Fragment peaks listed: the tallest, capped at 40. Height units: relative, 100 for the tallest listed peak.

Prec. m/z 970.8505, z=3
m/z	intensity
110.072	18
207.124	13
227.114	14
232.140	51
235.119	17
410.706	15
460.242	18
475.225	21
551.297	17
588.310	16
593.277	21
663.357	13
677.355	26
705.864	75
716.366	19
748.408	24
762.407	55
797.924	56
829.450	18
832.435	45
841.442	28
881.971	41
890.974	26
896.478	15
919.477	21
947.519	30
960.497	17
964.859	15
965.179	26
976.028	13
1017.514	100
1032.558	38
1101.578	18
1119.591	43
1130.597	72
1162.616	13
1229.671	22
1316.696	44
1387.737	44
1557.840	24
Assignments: 232.140 (y2+ +GR), 475.225 (y5+ +GAD), 588.310 (y6+ +L), 716.366 (y7+ +Q), 829.450 (y8+ +L), 960.497 (y9+ +M), 1017.514 (y10+ +G), 1130.597 (y11+ +L), 1229.671 (y12+ +V), 1316.696 (y13+ +S), 1387.737 (y14+ +A), 1557.840 (y16+ +GI), 896.478 (y18++ +PH), 593.277 (b5+), 410.706 (b7++ +NI), 919.477 (b8+ +V), 460.242 (b8++), 1032.558 (b9+ +I), 1119.591 (b10+ +S), 677.355 (b12++ +PH), 705.864 (b13++ +G), 762.407 (b14++ +I), 797.924 (b15++ +A), 841.442 (b16++ +S), 890.974 (b17++ +V), 947.519 (b18++ +L), 976.028 (b19++ +G), 227.114 (b2-NH3+), 1101.578 (b10-H2O+), 551.297 (b10-H2O++), 832.435 (b16-H2O++), 881.971 (b17-H2O++), 965.179 (p-NH3+++), 207.124 (internal PH-CO), 235.119 (internal PH), 110.072 (imm H)
ID: SRPHDNIVISPHGIASVLGMLQLGADGR
Match probability: 0.99
Formula: C125H208N40O38S
Precursor error: +0.1 ppm
Matched intensity: 95%
Cleavages seen: 18 of 27
Protein match: Glia-derived nexin (SERPINE2, P07093)
Protein positions: 45-72
Species: Homo sapiens

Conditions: This sample is of Homo sapiens origin. Experimental condition: material: cultured cells; method: SILAC triplex (light, medium, heavy), Q Exactive HCD DDA; mixed cell types: embryonic stem cells, embryonic stem cell-derived MSC, bone marrow-derived MSC; extract: chromatin-bound protein fraction; fraction: 8. enzyme=trypsin. Fragmentation was carried out by HCD.